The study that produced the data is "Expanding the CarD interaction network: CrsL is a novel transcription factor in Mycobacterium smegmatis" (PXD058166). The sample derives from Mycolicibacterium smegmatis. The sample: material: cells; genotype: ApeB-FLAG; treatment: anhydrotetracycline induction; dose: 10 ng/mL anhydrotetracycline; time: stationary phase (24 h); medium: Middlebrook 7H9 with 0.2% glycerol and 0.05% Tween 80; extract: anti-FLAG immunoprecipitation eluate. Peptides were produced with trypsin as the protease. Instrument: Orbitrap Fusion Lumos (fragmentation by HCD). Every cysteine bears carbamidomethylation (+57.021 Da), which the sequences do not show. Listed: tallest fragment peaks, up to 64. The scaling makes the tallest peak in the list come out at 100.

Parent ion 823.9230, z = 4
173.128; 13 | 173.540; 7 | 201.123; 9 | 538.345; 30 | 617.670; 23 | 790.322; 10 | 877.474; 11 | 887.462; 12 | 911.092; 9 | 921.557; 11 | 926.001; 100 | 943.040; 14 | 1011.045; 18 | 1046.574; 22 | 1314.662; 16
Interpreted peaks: 538.345: y4 | 877.474: y15 2+ | 926.001: y16 2+ | 617.670: y16 3+ | 1011.045: y18 2+ | 1046.574: y19 2+ | 201.123: b2 | 173.128: a2
Top hit: SLFPEMSDFFAGLPSWASIRPVFGDHIIR (possible)